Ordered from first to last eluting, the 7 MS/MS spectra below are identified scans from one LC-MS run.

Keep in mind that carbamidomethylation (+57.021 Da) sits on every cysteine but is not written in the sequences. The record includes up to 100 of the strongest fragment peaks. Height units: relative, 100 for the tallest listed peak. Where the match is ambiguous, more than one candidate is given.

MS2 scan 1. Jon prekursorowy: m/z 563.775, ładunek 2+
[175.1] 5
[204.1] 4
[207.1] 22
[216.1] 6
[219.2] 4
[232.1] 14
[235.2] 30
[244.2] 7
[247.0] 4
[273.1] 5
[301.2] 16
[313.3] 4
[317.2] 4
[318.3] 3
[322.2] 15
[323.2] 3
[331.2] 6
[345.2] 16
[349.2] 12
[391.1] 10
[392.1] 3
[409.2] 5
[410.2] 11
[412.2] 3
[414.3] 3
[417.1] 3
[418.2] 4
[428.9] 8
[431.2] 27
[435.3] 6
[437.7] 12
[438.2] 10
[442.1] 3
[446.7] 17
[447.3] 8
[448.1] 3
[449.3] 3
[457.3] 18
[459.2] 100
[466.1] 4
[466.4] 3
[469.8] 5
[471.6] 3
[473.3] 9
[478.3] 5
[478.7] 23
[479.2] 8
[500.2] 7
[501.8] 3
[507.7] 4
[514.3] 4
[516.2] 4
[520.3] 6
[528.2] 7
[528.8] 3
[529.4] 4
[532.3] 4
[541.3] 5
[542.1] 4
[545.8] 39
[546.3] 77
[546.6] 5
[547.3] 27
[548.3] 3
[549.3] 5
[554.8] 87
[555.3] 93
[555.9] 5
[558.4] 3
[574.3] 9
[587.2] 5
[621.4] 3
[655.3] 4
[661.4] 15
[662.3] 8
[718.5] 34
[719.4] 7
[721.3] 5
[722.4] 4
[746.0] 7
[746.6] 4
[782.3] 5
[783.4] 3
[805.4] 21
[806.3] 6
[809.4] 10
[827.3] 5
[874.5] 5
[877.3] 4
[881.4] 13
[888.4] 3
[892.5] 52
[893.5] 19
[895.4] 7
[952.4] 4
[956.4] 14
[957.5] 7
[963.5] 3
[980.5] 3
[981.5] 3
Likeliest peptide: YASSGSTQIGR, probability 99%
Modifications: none
Calculated monoisotopic mass: 1125.5415 Da
Protein match: Transmembrane protein family 132 fourth domain-containing protein (AB1Y20_021478, A0AB34JM64)
Order not fixed by the main ion series: none
Identified fragments: 554.8 (prec-H2O++), 892.5 (y9), 718.5 (y7), 235.2 (b2), 207.1 (a2), 805.4 (y8), 893.5 (y9 M+1), 446.7 (y9++), 345.2 (y3), 322.2 (b3), 661.4 (y6), 232.1 (y2), 437.7 (y9-H2O++), 391.1 (b4-H2O), 473.3 (y4), 574.3 (y5), 662.3 (y6 M+1), 895.4 (b9), 719.4 (y7 M+1), 806.3 (y8 M+1), 782.3 (b8), 874.5 (y9-H2O), 409.2 (b4), 175.1 (y1), 952.4 (b10), 963.5 (y10), 783.4 (b8 M+1), 392.1 (b4-H2O M+1)

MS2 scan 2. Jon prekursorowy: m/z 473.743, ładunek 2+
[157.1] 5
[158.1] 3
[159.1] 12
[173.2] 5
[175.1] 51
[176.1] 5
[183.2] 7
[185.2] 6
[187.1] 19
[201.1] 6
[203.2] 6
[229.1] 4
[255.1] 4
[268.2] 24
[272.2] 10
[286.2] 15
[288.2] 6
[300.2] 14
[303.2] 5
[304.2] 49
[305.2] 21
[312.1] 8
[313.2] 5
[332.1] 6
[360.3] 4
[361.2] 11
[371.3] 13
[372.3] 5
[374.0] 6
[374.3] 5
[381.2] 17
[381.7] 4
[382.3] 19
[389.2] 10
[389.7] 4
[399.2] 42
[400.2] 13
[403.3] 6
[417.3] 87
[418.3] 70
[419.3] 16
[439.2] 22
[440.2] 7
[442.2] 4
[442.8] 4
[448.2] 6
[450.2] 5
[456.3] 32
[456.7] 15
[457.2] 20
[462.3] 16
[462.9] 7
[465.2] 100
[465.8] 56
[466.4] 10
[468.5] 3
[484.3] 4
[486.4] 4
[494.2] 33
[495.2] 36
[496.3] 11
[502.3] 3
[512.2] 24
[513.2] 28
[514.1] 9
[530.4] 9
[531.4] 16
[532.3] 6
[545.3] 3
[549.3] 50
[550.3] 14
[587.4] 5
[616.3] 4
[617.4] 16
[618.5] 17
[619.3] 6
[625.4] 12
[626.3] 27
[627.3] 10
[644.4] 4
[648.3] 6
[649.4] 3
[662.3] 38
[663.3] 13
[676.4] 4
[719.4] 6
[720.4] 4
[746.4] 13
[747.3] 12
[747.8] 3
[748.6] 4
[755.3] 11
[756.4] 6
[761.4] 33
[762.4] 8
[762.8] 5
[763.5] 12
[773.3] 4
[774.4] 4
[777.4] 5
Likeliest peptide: EAESIIER, probability 99%
Modifications: none
Calculated monoisotopic mass: 945.4767 Da
Protein match: Beta-adaptin appendage C-terminal subdomain domain-containing protein (AB1Y20_007749, A0AB34IUV0)
Order not fixed by the main ion series: E1-A2, S4-I6
Identified fragments: 417.3 (y3 or b4), 175.1 (y1), 304.2 (y2), 399.2 (b4-H2O or y3-H2O), 512.2 (b5-H2O), 617.4 (y5), 286.2 (y2-H2O), 746.4 (y6), 625.4 (b6-H2O), 530.4 (y4 or b5), 312.1 (b3-H2O), 183.2 (b2-H2O), 201.1 (b2), 173.2 (a2), 157.1 (y1-H2O)

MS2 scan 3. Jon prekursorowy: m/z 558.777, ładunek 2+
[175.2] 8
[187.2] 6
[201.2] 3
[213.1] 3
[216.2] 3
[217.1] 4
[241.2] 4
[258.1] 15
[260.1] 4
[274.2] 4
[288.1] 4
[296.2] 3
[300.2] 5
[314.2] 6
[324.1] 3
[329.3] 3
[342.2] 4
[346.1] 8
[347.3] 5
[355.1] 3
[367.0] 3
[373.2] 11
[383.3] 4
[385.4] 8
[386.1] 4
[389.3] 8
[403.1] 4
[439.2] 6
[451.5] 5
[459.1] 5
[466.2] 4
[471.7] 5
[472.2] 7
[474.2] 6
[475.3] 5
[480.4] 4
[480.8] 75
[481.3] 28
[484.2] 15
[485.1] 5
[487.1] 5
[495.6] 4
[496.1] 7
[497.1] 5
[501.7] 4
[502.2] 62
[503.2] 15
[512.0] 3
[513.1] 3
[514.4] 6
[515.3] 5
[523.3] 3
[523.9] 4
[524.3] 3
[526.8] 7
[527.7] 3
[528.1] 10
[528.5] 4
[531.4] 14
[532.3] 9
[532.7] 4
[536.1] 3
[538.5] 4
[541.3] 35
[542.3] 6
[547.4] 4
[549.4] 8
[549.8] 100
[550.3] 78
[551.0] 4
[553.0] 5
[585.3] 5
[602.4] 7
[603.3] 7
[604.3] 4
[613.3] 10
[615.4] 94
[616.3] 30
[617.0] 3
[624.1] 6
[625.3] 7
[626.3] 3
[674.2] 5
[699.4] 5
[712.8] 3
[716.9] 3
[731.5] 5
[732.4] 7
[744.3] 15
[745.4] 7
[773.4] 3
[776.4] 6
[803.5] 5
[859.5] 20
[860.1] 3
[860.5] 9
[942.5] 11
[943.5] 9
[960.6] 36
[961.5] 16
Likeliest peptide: GVTDEPETLR, probability 99%
Modifications: none
Calculated monoisotopic mass: 1115.5459 Da
Protein match: histidine kinase (AB1Y20_005462, A0AB34J6B6)
Order not fixed by the main ion series: G1-V2, P6-E7
Identified fragments: 549.8 (prec-H2O++), 615.4 (y5), 480.8 (y8++), 502.2 (b5), 960.6 (y8), 616.3 (y5 M+1), 859.5 (y7), 961.5 (y8 M+1), 744.3 (y6), 484.2 (b5-H2O), 258.1 (b3), 503.2 (b5 M+1), 942.5 (b9), 373.2 (b4), 389.3 (y3), 175.2 (y1), 745.4 (y6 M+1), 485.1 (b5-H2O M+1), 288.1 (y2), 355.1 (b4-H2O)

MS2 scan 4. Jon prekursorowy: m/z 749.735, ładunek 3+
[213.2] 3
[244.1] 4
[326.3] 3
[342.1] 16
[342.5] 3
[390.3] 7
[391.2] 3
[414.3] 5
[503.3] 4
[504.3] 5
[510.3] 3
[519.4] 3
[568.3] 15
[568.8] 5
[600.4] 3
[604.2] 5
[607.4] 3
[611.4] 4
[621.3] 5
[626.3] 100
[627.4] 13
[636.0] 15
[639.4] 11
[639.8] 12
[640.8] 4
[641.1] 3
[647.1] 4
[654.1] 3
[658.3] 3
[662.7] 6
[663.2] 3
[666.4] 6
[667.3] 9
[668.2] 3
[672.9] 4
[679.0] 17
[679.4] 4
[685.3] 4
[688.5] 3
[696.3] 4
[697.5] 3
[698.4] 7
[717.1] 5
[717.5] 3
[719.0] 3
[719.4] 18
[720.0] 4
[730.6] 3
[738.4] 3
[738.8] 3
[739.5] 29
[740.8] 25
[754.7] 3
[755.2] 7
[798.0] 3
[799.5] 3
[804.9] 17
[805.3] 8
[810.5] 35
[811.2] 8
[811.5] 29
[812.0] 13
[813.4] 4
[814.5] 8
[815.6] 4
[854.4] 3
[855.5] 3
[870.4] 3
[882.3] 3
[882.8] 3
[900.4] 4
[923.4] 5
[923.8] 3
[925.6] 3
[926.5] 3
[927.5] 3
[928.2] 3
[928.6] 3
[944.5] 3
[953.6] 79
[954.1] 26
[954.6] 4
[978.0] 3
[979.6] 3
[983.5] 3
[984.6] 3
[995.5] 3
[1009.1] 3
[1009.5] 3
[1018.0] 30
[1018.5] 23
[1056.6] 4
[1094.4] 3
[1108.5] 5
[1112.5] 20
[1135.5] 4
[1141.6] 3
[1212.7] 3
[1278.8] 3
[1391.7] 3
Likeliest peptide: LVEPTVTDKEPDIAIPDGLPK, probability 99%
Modifications: none
Calculated monoisotopic mass: 2246.2046 Da
Protein match: Non-specific serine/threonine protein kinase (AB1Y20_003527, A0AB34J709)
Order not fixed by the main ion series: L1-V2, P4-V6, T7-K9, P11-I13, P16-D17, G18-L19, P20-K21
Identified fragments: 626.3 (y6), 953.6 (y18++), 810.5 (y8), 1018.0 (y19++), 739.5 (y7), 1112.5 (b10), 719.4 (b13++), 679.0 (y19+++), 804.9 (y15++), 342.1 (b3), 568.3 (y11++), 627.4 (y6 M+1), 639.4 (b6), 414.3 (y4), 244.1 (y2), 1135.5 (y11), 983.5 (b9), 213.2 (b2)

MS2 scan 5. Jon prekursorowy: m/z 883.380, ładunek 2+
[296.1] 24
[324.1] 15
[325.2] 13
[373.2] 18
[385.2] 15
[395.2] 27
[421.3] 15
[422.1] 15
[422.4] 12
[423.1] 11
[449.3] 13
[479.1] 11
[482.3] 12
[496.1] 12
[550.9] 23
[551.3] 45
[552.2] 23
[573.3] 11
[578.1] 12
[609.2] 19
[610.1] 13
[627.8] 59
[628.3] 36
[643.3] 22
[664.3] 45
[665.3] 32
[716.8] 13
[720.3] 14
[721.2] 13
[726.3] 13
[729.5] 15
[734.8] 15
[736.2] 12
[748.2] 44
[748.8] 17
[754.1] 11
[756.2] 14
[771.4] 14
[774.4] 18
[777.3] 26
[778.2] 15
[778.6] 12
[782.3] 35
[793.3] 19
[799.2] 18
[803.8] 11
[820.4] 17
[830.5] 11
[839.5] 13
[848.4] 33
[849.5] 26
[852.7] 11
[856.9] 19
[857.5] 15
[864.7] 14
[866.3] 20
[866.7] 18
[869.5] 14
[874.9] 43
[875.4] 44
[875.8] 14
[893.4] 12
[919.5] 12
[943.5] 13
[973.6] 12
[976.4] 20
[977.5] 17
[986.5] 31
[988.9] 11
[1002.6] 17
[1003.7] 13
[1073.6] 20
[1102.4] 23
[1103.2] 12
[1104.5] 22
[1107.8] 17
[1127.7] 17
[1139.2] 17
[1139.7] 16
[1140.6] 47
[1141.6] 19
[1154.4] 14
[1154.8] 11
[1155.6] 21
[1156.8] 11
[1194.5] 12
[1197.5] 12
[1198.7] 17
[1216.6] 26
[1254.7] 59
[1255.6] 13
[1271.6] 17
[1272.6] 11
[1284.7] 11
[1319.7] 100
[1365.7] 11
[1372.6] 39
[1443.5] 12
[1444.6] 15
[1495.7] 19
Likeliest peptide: CYATMYQAIIEDCK, probability 99%
Modifications: only the fixed ones
Calculated monoisotopic mass: 1764.7521 Da
Protein match: Isocitrate dehydrogenase (NADP(+)) (AB1Y20_004663, A0AB34IZW7)
Order not fixed by the main ion series: C1-Y2, M5-Y6, D12-K14
Identified fragments: 664.3 (y5), 551.3 (y4), 848.4 (y7), 395.2 (b3), 777.3 (y6), 296.1 (a2), 1102.4 (b9), 976.4 (y8), 609.2 (b5-H2O), 324.1 (b2), 778.2 (y6 M+1), 422.1 (y3), 1197.5 (b10-H2O), 1103.2 (b9 M+1), 496.1 (b4)

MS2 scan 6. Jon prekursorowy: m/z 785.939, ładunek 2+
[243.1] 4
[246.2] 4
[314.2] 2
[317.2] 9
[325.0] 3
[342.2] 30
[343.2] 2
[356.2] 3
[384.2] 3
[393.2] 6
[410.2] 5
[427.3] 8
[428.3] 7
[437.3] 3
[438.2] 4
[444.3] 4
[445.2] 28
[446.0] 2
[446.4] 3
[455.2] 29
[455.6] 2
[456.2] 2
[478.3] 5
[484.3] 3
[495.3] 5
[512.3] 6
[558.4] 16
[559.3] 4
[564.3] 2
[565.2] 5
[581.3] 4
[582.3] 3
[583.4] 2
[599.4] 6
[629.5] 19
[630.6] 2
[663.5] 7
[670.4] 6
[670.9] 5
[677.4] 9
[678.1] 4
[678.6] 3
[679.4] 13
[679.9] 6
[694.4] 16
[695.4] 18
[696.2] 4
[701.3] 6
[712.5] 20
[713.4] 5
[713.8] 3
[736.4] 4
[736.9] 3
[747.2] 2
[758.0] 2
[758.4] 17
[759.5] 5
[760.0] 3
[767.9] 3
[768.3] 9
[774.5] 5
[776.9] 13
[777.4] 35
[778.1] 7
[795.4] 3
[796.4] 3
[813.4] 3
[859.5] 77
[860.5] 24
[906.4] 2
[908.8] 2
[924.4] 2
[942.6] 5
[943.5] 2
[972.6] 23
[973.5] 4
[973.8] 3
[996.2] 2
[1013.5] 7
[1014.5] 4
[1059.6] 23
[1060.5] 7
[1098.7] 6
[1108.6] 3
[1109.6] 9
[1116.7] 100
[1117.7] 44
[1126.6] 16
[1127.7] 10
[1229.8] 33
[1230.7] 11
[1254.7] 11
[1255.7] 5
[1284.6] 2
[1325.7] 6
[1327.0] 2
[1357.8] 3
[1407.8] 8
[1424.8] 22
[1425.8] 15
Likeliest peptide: VNQIGSITEAIQAVK, probability 99%
Modifications: none
Calculated monoisotopic mass: 1569.8726 Da
Protein match: phosphopyruvate hydratase (AB1Y20_018070, A0AB34JN10)
Order not fixed by the main ion series: none
Identified fragments: 1116.7 (y11), 859.5 (y8), 1117.7 (y11 M+1), 777.4 (prec-H2O++), 1229.8 (y12), 342.2 (b3), 455.2 (b4), 445.2 (y4), 860.5 (y8 M+1), 1059.6 (y10), 972.6 (y9), 1424.8 (b14), 712.5 (b7), 629.5 (y6), 695.4 (b7-NH3), 758.4 (y7), 1126.6 (b11), 694.4 (b7-H2O), 558.4 (y5), 1425.8 (b14 M+1), 679.4 (y13++), 1230.7 (y12 M+1), 1254.7 (b12), 1127.7 (b11 M+1), 317.2 (y3), 1109.6 (b11-NH3), 427.3 (a4 or y4-H2O), 1407.8 (b14-NH3), 1060.5 (y10 M+1), 1013.5 (b10), 1325.7 (b13), 599.4 (b6), 512.3 (b5), 942.6 (b9), 759.5 (y7 M+1), 495.3 (b5-NH3), 1255.7 (b12 M+1), 713.4 (b7 M+1), 438.2 (b4-NH3), 696.2 (b7-NH3 M+1), 973.5 (y9 M+1), 736.4 (y14++), 246.2 (y2), 559.3 (y5 M+1), 581.3 (b6-H2O), 1014.5 (b10 M+1), 484.3 (a5), 1108.6 (b11-H2O), 813.4 (b8), 1357.8 (y13), 437.3 (b4-H2O), 630.6 (y6 M+1), 446.0 (y4 M+1), 924.4 (b9-H2O), 314.2 (a3), 943.5 (b9 M+1)

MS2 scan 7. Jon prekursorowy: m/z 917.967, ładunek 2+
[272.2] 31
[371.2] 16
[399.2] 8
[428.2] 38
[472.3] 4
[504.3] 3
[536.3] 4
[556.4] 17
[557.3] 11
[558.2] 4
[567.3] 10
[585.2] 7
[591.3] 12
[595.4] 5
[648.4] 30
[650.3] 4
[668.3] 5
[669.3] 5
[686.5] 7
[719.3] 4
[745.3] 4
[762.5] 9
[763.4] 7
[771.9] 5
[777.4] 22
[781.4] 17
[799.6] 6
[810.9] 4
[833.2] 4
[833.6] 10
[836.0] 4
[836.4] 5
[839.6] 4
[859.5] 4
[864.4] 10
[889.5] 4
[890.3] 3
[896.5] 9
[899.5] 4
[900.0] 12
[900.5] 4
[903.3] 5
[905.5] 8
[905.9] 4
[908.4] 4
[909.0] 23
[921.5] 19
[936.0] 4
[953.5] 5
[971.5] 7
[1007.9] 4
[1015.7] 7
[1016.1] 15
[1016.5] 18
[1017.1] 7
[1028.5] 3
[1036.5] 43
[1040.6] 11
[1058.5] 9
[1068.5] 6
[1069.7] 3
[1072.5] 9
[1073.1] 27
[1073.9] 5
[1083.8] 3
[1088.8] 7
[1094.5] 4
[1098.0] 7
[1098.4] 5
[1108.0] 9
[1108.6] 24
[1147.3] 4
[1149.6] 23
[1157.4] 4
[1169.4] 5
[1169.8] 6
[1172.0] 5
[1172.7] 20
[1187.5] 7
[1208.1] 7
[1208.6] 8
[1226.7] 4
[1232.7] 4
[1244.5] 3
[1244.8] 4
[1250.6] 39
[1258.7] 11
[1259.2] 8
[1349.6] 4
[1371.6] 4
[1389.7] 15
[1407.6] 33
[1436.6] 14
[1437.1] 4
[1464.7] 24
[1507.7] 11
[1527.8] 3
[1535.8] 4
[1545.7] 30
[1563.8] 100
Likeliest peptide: TIIAWTLDGSEGYGVPR, probability 99%
Modifications: none
Calculated monoisotopic mass: 1833.9261 Da
Protein match: Guanine nucleotide-binding protein subunit beta-like protein (AB1Y20_019284, A0AB34JS27)
Order not fixed by the main ion series: T1-I2, P16-R17
Identified fragments: 1563.8 (b15), 1036.5 (y10), 1250.6 (y12), 428.2 (y4), 1407.6 (b13), 272.2 (y2), 648.4 (y6), 1545.7 (b15-H2O), 1464.7 (b14), 1149.6 (y11), 909.0 (prec-H2O++), 777.4 (y7), 921.5 (y9), 781.4 (b7-H2O), 371.2 (y3), 1389.7 (b13-H2O), 1436.6 (y13), 591.3 (y5), 1040.6 (b10-H2O), 1507.7 (y14), 864.4 (y8), 567.3 (b5-H2O), 896.5 (b8-H2O), 1058.5 (b10), 399.2 (b4), 1187.5 (b11), 686.5 (b6), 971.5 (b9), 953.5 (b9-H2O), 1535.8 (a15), 1226.7 (b12-H2O), 810.9 (y15++), 1232.7 (y12-H2O)

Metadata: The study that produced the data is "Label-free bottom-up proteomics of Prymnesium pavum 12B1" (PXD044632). The biological material was derived from Prymnesium parvum. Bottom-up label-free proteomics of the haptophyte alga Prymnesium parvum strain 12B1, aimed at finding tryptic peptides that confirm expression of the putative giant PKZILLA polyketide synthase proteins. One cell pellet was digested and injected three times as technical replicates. The protease here was trypsin. Setup: Orbitrap Fusion, CID. Fragment tolerance: 0.5 m/z.